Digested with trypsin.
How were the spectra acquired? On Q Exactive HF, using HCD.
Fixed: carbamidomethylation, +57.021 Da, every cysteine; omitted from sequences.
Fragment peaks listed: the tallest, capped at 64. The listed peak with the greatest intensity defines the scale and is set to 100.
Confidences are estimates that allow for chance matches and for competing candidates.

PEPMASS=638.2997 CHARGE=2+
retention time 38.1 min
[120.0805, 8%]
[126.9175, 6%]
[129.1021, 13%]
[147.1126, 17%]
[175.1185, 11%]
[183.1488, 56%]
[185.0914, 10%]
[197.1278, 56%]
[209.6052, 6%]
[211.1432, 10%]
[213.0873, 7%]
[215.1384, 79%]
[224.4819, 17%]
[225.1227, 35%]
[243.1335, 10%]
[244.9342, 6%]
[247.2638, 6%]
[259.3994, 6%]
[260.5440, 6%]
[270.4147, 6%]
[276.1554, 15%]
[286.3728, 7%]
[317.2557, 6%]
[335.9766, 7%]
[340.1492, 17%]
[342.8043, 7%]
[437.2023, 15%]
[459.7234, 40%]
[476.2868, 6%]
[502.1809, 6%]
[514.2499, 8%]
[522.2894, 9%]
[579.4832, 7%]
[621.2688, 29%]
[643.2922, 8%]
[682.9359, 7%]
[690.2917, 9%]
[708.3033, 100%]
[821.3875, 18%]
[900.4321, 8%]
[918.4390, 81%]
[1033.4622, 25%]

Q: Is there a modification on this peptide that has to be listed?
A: None to report.

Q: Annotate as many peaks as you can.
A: 147.1126 y1; 276.1554 y2; 621.2688 y5; 708.3033 y6; 821.3875 y7; 918.4390 y8; 459.7234 y8^2+; 1033.4622 y9; 243.1335 b2; 129.1021 y1-H2O; 690.2917 y6-H2O; 900.4321 y8-H2O; 225.1227 b2-H2O; 340.1492 b3-H2O; 437.2023 b4-H2O; 215.1384 a2; 183.1488 int. PI-CO; 185.0914 int. DP-CO; 211.1432 int. PI; 213.0873 int. DP; 514.2499 int. PISSE; 643.2922 int. PISSEE

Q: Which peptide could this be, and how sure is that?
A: ELDPISSEEEK
Certainty: 99%

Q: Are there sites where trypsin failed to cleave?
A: Missed cleavages: none.

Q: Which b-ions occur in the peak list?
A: b2.

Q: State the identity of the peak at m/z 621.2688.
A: It is y5 at m/z 621.2688: the last 5 residues (SEEEK), charge 1+.